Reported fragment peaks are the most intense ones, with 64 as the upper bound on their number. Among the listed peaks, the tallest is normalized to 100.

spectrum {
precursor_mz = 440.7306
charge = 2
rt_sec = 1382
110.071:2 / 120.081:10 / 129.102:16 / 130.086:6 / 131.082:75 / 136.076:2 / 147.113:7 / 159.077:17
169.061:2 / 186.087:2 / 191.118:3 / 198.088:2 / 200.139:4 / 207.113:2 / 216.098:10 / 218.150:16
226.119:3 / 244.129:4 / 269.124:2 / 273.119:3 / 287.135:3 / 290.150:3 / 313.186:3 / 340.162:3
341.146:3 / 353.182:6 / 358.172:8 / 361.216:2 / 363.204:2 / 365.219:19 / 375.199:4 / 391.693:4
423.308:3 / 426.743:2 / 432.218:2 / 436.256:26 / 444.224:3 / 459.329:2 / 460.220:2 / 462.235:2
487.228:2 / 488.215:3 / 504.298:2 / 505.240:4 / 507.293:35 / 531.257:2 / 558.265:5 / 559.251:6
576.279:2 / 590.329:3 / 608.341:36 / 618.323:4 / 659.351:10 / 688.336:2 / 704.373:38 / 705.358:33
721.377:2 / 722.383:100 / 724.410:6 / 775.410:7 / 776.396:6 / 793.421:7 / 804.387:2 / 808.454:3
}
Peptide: SANTAAFAK
Confidence: 0.99
Also possible: nothing close
Mods: none | Calculated mass: 879.4450 Da | Mass error: +1.8 ppm | Matched intensity: 83% | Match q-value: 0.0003 | Protein's organism: Homo sapiens
Interpreted peaks:
- 147.113: y1 +K
- 218.150: y2 +A
- 365.219: y3 +F
- 436.256: y4 +A
- 507.293: y5 +A
- 608.341: y6 +T
- 722.383: y7 +N
- 793.421: y8 +A
- 159.077: b2 +SA
- 273.119: b3 +N
- 129.102: y1-18
- 130.086: y1-17
- 200.139: y2-18
- 590.329: y6-18
- 704.373: y7-18
- 705.358: y7-17
- 353.182: y7-17^2
- 775.410: y8-18
- 776.396: y8-17
- 131.082: a2
- 432.218: precursor-17^2
- 186.087: AN internal
- 198.088: NT-18 internal
- 216.098: NT internal
- 226.119: TAA-18 internal
- 244.129: TAA internal
- 269.124: ANT-18 internal
- 287.135: ANT internal
- 290.150: AAF internal
- 358.172: ANTA internal
- 120.081: Imm-F

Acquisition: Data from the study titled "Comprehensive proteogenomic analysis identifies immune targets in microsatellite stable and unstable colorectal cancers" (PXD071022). Source species: Homo sapiens. Sample details: material: primary tumor tissue (colon); clinical group: colorectal adenocarcinoma; extract: HLA class I peptides (W6/32 immunoprecipitation). The analysis was done without digesting the sample with a protease. Spectra from Orbitrap Ascend.